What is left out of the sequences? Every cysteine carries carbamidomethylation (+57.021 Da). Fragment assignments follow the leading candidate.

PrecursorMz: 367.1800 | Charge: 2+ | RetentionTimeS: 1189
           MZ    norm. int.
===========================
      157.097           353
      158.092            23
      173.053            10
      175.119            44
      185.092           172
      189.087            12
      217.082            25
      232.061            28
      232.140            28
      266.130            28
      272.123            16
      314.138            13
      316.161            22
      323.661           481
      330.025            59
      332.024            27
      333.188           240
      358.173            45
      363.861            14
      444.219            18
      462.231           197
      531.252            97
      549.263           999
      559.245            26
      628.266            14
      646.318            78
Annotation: 175.119 y1 +R; 232.140 y2 +G; 333.188 y3 +T; 462.231 y4 +E; 549.263 y5 +S; 646.318 y6 +P; 323.661 y6^2; 185.092 b2 +SP; 272.123 b3 +S; 158.092 y1-NH3; 316.161 y3-NH3; 444.219 y4-H2O; 531.252 y5-H2O; 266.130 y5-H2O^2; 157.097 a2; 358.173 parent-H2O^2; 189.087 int. SE-CO; 217.082 int. SE
Putative peptide: SPSETGR, probability 0.90
Formula: C28H48N10O13
Mass error: +7.1 ppm
Share of listed intensity explained: 94%
Protein match: Protein FAM8A1 (FAM8A1, Q9UBU6)
Position in protein: 229-235
Taxon: Homo sapiens

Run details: The sample was sourced from Homo sapiens. The protease here was trypsin. Fragmentation technique: HCD.